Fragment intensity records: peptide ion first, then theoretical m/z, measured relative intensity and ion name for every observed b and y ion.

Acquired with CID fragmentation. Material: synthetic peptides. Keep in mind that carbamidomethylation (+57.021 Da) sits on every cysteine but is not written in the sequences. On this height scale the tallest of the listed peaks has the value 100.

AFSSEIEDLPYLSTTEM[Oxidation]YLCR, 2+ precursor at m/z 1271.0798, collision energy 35
-----
[1549.703, 100] "y12"
[1176.502, 37] "y9"
[1252.573, 27] "b11"
[992.457, 16] "b9"
[1089.510, 13] "b10"
[1365.657, 12] "b12"
[1662.787, 11] "y13"
[1289.586, 9] "y10"
[1906.856, 8] "y15"
[879.373, 7] "b8"
[1777.813, 7] "y14"
[887.375, 6] "y6"
[988.423, 6] "y7"
[1235.561, 6] "y20²⁺"
[758.332, 5] "y5"
[1452.650, 5] "y11"
[635.304, 4] "b6"
[1010.474, 4] "y16²⁺"
[1162.027, 4] "y19²⁺"
[611.297, 3] "y4"
[764.346, 2] "b7"
[775.355, 2] "y12²⁺"
[831.897, 2] "y13²⁺"
[953.932, 2] "y15²⁺"
[1118.511, 2] "y18²⁺"
[1553.737, 2] "b14"
[448.234, 1] "y3"
[522.219, 1] "b5"
[645.297, 1] "y10²⁺"
[1074.995, 1] "y17²⁺"
[1930.863, 1] "b17"
-----

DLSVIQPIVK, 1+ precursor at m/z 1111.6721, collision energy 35
-----
[456.318, 100] "y4"
[996.645, 48] "y9"
[697.461, 21] "y6"
[965.567, 18] "b9"
[883.561, 14] "y8"
[528.303, 11] "b5"
[866.498, 11] "b8"
[584.377, 10] "y5"
[656.361, 9] "b6"
[796.529, 8] "y7"
[753.414, 6] "b7"
[415.219, 5] "b4"
[359.265, 2] "y3"
-----

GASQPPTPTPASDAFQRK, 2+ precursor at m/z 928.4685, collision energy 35
-----
[756.894, 100] "y14²⁺"
[864.439, 12] "y16²⁺"
[1217.627, 12] "y11"
[649.378, 10] "y5"
[1512.781, 8] "y14"
[1019.527, 7] "y9"
[1415.728, 6] "y13"
[855.416, 4] "b17²⁺"
[1207.559, 4] "b13"
[639.310, 3] "b7"
[837.410, 3] "b9"
[764.405, 2] "y6"
[851.437, 1] "y7"
[899.958, 1] "y17²⁺"
-----

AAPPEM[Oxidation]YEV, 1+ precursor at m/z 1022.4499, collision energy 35
-----
[880.376, 100] "y7"
[905.371, 6] "b8"
[776.328, 4] "b7"
[613.265, 1] "b6"
[783.323, 1] "y6"
-----

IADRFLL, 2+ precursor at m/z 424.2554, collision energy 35
-----
[716.409, 100] "b6"
[663.382, 93] "y5"
[734.420, 43] "y6"
[358.708, 42] "b6²⁺"
[185.128, 27] "b2"
[603.325, 26] "b5"
[132.102, 17] "y1"
[245.186, 9] "y2"
[548.355, 7] "y4"
[456.257, 6] "b4"
[367.713, 4] "y6²⁺"
[392.254, 4] "y3"
[300.155, 3] "b3"
[302.166, 2] "b5²⁺"
-----

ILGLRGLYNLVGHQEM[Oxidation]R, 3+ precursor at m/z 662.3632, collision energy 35
-----
[832.468, 100] "b15²⁺"
[773.336, 95] "y6"
[557.343, 36] "b10²⁺"
[635.388, 36] "b12²⁺"
[879.957, 36] "y15²⁺"
[579.255, 32] "y4"
[716.314, 32] "y5"
[794.904, 32] "y13²⁺"
[872.404, 32] "y7"
[1113.678, 32] "b10"
[358.661, 27] "y5²⁺"
[500.801, 27] "b9²⁺"
[767.946, 27] "b14²⁺"
[1000.594, 27] "b9"
[387.172, 23] "y6²⁺"
[703.917, 23] "b13²⁺"
[322.154, 18] "y2"
[851.446, 18] "y14²⁺"
[1212.746, 18] "b11"
[451.197, 14] "y3"
[631.801, 14] "y10²⁺"
[905.985, 14] "b16²⁺"
[936.499, 14] "y16²⁺"
[1269.768, 14] "b12"
[436.706, 9] "y7²⁺"
[550.269, 9] "y9²⁺"
[606.877, 9] "b11²⁺"
[610.404, 9] "b6"
[886.551, 9] "b8"
[985.488, 9] "y8"
[493.248, 5] "y8²⁺"
[723.488, 5] "b7"
-----

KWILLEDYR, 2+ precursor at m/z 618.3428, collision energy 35
-----
[338.182, 100] "y2"
[898.503, 97] "b7"
[1107.583, 44] "y8"
[921.504, 37] "y7"
[808.420, 31] "y6"
[695.336, 19] "y5"
[582.252, 11] "y4"
[654.434, 8] "b5"
[541.350, 7] "b4"
[428.266, 6] "b3"
[453.209, 5] "y3"
[783.476, 4] "b6"
[315.182, 3] "b2"
[554.295, 3] "y8²⁺"
-----

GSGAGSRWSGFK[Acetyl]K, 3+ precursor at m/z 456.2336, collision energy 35
-----
[611.820, 100] "y11²⁺"
[547.791, 90] "y9²⁺"
[583.309, 12] "y10²⁺"
[273.119, 10] "b4"
[519.280, 7] "y8²⁺"
[521.308, 7] "y4"
[423.696, 6] "b9²⁺"
[608.340, 5] "y5"
[145.061, 4] "b2"
[380.180, 4] "b8²⁺"
[610.794, 3] "b12²⁺"
[397.713, 2] "y6²⁺"
[475.764, 2] "y7²⁺"
[202.082, 1] "b3"
[330.141, 1] "b5"
[417.173, 1] "b6"
[464.287, 1] "y3"
[573.274, 1] "b7"
-----

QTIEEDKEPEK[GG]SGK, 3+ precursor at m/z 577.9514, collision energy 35
-----
[566.286, 100] "y9²⁺"
[380.203, 54] "y6²⁺"
[695.328, 26] "y11²⁺"
[759.400, 23] "y6"
[630.807, 22] "y10²⁺"
[751.870, 19] "y12²⁺"
[508.772, 12] "y8²⁺"
[533.304, 6] "y4"
[291.166, 3] "y3"
[662.347, 3] "y5"
[802.394, 3] "y13²⁺"
[230.114, 2] "b2"
[487.227, 2] "b8²⁺"
[793.371, 2] "b13²⁺"
[888.442, 2] "y7"
[601.283, 1] "b5"
[716.310, 1] "b6"
-----